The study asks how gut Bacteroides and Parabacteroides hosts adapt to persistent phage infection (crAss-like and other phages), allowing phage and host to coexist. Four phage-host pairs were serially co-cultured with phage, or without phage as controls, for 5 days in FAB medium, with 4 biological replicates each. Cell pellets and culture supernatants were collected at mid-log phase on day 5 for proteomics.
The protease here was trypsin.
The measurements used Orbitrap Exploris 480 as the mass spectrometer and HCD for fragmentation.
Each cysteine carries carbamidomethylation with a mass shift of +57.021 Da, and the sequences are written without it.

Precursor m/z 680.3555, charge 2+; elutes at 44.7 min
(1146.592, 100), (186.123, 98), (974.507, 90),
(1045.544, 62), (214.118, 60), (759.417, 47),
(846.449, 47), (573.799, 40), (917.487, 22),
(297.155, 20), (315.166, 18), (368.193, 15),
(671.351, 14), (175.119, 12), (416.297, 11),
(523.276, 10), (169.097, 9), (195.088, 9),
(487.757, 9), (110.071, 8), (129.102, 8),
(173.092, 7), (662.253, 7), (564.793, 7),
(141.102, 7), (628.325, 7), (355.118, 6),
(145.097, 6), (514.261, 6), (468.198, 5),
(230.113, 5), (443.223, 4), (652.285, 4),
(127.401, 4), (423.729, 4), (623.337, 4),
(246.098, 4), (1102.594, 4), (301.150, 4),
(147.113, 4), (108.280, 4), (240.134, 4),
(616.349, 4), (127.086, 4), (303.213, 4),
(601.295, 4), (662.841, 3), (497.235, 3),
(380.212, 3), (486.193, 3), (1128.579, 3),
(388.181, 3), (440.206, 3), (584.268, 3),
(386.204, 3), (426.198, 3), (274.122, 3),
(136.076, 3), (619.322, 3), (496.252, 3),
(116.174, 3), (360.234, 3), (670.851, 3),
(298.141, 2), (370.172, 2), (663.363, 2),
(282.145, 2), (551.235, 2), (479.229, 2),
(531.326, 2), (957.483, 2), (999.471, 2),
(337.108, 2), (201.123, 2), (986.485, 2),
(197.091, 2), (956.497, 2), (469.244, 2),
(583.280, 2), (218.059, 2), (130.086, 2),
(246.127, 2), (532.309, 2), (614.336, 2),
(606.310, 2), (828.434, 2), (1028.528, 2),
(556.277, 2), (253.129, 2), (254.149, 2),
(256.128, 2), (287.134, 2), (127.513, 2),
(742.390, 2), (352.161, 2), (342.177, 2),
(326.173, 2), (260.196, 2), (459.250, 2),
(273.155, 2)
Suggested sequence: NVTAGASPMDIKR
Probability correct: 99%
Other candidates: nothing close
Monoisotopic mass: 1358.6976 Da
Error: -0.9 ppm
Measured neutral mass: 1358.696 Da
Order not fixed by the main ion series: P8-M9
Peaks accounted for: 145.097 is int TA-CO, 173.092 is int TA, 175.119 is y1, 186.123 is a2, 197.091 is b2-NH3, 201.123 is int VT, 214.118 is b2, 230.113 is int TAG, 256.128 is int ASP, 287.134 is int AGAS, 297.155 is b3-H2O, 298.141 is b3-NH3, 301.150 is int TAGA, 303.213 is y2, 315.166 is b3, 368.193 is b4-H2O, 380.212 is y6(2+), 386.204 is b4, 416.297 is y3, 423.729 is y7(2+), 426.198 is b5-NH3, 443.223 is b5, 459.250 is y8(2+), 487.757 is y9(2+), 496.252 is b6-H2O, 497.235 is b6-NH3, 514.261 is b6, 523.276 is y10(2+), 531.326 is y4, 564.793 is y11-H2O(2+), 573.799 is y11(2+), 583.280 is b7-H2O, 584.268 is b7-NH3, 601.295 is b7, 623.337 is y12(2+), 671.351 is parent-H2O(2+), 742.390 is y6-NH3, 759.417 is y6, 828.434 is y7-H2O, 846.449 is y7, 917.487 is y8, 956.497 is y9-H2O, 957.483 is y9-NH3, 974.507 is y9, 1045.544 is y10, 1128.579 is y11-H2O, 1146.592 is y11